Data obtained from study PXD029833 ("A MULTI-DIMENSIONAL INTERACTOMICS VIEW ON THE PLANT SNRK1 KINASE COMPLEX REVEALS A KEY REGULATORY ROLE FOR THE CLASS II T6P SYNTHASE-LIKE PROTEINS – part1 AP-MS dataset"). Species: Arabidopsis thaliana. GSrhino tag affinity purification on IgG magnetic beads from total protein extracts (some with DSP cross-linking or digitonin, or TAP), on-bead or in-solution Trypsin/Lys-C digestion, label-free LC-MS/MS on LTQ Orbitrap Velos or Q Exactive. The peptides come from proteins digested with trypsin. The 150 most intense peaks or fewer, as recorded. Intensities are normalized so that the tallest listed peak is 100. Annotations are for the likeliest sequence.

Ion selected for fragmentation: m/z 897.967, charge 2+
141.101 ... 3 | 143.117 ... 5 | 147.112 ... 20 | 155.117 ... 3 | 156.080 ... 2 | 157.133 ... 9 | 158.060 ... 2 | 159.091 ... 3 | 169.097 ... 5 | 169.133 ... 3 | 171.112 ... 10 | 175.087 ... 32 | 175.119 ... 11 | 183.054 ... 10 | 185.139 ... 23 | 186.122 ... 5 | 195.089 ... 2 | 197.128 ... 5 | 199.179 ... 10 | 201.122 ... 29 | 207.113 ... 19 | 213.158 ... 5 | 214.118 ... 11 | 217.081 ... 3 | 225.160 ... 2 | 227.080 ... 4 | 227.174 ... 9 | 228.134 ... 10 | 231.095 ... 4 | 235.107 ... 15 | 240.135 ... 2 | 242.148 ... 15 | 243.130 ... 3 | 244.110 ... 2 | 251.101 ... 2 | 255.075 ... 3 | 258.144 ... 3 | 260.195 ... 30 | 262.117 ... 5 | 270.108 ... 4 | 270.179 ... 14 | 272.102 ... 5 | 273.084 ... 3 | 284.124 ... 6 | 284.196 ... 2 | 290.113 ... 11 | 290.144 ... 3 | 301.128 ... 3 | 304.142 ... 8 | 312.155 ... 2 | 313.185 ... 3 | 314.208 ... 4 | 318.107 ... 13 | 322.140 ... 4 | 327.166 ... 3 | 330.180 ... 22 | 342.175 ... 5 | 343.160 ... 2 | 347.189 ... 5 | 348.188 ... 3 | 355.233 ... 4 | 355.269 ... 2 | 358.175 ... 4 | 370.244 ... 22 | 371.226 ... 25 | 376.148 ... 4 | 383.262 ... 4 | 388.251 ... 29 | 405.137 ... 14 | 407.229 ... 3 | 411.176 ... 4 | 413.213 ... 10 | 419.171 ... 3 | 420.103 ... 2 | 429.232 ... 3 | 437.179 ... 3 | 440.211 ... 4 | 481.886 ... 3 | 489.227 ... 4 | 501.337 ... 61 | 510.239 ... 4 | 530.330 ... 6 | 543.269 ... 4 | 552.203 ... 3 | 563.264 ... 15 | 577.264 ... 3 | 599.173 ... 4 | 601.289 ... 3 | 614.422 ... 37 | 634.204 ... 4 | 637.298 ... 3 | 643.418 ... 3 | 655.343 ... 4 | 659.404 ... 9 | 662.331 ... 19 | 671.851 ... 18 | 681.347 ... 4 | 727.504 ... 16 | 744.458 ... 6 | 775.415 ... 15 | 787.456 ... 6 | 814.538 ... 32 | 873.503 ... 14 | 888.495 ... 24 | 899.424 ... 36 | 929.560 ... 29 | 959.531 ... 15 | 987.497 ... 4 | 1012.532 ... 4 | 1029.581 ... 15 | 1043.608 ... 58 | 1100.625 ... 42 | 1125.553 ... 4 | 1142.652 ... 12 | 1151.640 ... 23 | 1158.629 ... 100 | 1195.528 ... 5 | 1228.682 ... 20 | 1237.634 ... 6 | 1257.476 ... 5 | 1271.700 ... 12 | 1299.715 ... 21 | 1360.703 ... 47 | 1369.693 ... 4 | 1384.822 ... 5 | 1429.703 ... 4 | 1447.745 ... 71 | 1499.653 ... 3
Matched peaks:
y(1) +K	147.112
y(2) +L	260.195
y(3) +Q	388.251
y(4) +L	501.337
y(5) +L	614.422
y(6) +L	727.504
y(7) +S	814.538
y(8) +D	929.560
y(9) +N	1043.608
y(10) +D	1158.629
y(11) +W[Oxidation]	1360.703
y(12) +S	1447.745
b(2) +LS	201.122
b(3) +F	348.188
b(5) +SW[Oxidation]	637.298
y(3)-H2O	370.244
y(3)-NH3	371.226
y(11)-H2O++	671.851
b(3)-H2O	330.180
internal-LL-CO	199.179
internal-SF-CO	207.113
internal-LL	227.174
internal-SF	235.107
internal-LQ	242.148
internal-SW[Oxidation]-CO	262.117
internal-SW[Oxidation]-H2O	272.102
internal-SW[Oxidation]	290.113
internal-SLL	314.208
internal-W[Oxidation]D	318.107
internal-SFS	322.140
internal-LLQ	355.233
internal-SW[Oxidation]D	405.137
internal-FSW[Oxidation]-H2O	419.171
internal-DSLL	429.232
internal-FSW[Oxidation]	437.179
internal-FSW[Oxidation]D	552.203
imm(W)	159.091
Assignment: LSFSW[Oxidation]DNDSLLLQLK [fairly high]
Modified residues: oxidation on W5; Calculated mass: 1793.9200 Da; Protein match: Alpha,alpha-trehalose-phosphate synthase [UDP-forming] 5 (TPS5, O23617); Species: Arabidopsis thaliana; Residues whose order the peaks leave open: L1-S2